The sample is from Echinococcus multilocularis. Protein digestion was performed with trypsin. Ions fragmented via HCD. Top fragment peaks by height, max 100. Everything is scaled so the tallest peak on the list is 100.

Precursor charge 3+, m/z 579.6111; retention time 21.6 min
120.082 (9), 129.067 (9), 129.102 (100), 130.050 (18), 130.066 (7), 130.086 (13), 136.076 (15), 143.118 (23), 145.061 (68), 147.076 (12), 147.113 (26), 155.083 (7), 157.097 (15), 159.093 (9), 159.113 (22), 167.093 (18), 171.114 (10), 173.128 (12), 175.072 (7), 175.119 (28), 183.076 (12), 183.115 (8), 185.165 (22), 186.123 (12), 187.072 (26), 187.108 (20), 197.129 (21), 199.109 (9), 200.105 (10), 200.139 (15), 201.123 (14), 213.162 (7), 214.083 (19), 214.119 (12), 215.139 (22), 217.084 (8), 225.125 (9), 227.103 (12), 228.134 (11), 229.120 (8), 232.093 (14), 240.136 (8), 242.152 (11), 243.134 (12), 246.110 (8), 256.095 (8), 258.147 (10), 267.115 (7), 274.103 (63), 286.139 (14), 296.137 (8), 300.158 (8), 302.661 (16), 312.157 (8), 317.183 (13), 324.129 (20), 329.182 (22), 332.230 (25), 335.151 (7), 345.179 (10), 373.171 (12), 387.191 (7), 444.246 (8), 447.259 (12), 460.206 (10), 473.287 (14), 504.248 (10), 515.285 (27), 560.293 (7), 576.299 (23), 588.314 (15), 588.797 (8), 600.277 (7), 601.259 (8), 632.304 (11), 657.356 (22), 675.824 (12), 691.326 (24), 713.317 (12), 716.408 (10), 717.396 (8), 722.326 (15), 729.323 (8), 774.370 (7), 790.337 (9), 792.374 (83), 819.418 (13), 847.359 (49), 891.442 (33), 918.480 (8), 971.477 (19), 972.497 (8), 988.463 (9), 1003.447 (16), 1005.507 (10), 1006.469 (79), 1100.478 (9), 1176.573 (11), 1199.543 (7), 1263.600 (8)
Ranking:
1) SGELSSGIDVTDEDGKK: 99%
Elemental formula: C70H117N19O32 | Precursor mass error: +0.2 ppm | Matched intensity: 44% | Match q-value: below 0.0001 | Precursor neutral mass: 1735.811 Da
Peak assignments: y1-H2O (129.102), y7 (792.374), y9 (1006.469), b2 (145.061), b3 (274.103), y8 (891.442), y1 (147.113), y3 (332.230), y6 (691.326), y5 (576.299), int(SSG-H2O) (214.083), int(GID) (286.139), int(SSG) (232.093), y1-NH3 (130.086), y4 (447.259), int(SGID) (373.171), y13^2+ (675.824), y12^2+ (632.304), y11 (1176.573), int(LSSG) (345.179), int(SGI) (258.147), y9-H2O (988.463), a3 (246.110), y12 (1263.600), b3-H2O (256.095), y11^2+ (588.797), int(SGI-H2O) (240.136), int(GEL) (300.158), b4 (387.191), y7-H2O (774.370)